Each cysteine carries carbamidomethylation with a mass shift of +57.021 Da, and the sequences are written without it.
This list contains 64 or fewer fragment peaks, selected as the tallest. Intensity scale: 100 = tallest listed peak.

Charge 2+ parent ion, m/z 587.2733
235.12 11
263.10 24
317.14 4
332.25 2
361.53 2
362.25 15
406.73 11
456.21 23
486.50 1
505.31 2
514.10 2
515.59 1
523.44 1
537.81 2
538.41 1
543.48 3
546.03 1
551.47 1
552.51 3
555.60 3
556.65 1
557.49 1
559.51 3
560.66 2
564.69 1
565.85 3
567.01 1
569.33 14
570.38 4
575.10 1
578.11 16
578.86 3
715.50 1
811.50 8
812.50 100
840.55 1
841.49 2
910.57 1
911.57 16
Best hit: VYVPNDDEGR(+10)
Estimated probability: 99%
Next best: none found
Modified residues: a heavy SILAC label on R10; Monoisotopic mass: 1172.5337 Da; Mass error: -1.4 ppm; Intensity explained: 74%; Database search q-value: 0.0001; Source protein: DNA-directed RNA polymerase subunit beta (rpoB, A6QEJ4); Position in protein: 349-358; Precursor neutral mass: 1172.532 Da; Order not shown by the fragments: V1-Y2, P4-R10
Fragment matches:
812.50 y7
406.73 y7 2+
911.57 y8
456.21 y8 2+
263.10 b2
362.25 b3
235.12 a2
578.11 parent-H2O 2+

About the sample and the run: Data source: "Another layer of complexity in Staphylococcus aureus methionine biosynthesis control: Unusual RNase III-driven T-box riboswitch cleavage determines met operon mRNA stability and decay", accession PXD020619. Biological source: Staphylococcus aureus subsp. aureus str. Newman. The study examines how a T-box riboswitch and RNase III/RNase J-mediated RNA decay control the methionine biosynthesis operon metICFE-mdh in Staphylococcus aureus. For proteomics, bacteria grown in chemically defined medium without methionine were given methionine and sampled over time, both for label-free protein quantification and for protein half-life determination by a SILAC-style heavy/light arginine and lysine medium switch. Digested with trypsin. Fragmentation used: CID. Fragment tolerance: 0.5 m/z.